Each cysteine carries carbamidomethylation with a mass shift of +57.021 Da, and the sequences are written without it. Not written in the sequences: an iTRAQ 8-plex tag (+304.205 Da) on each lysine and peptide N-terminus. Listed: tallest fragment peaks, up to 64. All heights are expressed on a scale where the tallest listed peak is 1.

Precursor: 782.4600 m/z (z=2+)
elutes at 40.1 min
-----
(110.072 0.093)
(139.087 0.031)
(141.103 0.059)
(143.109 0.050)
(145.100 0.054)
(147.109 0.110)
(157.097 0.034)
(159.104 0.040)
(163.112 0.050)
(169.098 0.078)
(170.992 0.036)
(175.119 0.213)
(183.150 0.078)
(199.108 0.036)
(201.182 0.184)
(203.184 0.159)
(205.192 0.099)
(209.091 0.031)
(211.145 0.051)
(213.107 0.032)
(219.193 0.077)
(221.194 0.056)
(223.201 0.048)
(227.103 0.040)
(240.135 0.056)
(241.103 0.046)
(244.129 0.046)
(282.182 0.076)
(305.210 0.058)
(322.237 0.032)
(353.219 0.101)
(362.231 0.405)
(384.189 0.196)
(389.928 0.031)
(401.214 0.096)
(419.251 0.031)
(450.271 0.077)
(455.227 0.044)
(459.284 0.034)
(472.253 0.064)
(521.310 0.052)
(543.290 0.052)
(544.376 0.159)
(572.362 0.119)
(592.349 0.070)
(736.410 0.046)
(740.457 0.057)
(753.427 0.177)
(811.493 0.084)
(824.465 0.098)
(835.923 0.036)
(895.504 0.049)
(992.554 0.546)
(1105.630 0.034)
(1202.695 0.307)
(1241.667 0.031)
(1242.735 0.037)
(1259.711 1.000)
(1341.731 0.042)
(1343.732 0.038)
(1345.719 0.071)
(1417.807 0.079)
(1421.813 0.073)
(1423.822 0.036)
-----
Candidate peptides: {"GPLPAAPLAAPER": "99%"}
Modifications: only the fixed ones
Precursor error: -2.1 ppm
Bond coverage: 10 of 12
Taxon: Capra hircus
Measured neutral mass: 1562.905 Da
Order taken from the database: P7-L8, P11-E12
Peak assignments:
992.554 → y10
362.231 → b1
1202.695 → y12
175.119 → y1
384.189 → y3-NH3
753.427 → y7
544.376 → a3
572.362 → b3
353.219 → LPAA internal
824.465 → y8
401.214 → y3
811.493 → b6
169.098 → PA internal
183.150 → PL-CO internal
450.271 → PLPAA internal
282.182 → LPA internal
472.253 → y4
141.103 → PA-CO internal
305.210 → tag ion
740.457 → b5
240.135 → PAA internal
543.290 → y5
521.310 → PAAPLA internal
211.145 → PL internal
895.504 → y9
736.410 → y7-NH3
455.227 → y4-NH3
227.103 → PE internal
1242.735 → b11-H2O
199.108 → PE-CO internal
459.284 → b2
1105.630 → y11
209.091 → PE-H2O internal

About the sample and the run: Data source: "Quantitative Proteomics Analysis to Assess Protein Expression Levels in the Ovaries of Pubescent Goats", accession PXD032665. The origin of the sample is Capra hircus. Protein digestion was performed with trypsin. What were the spectra measured on? Q Exactive HF.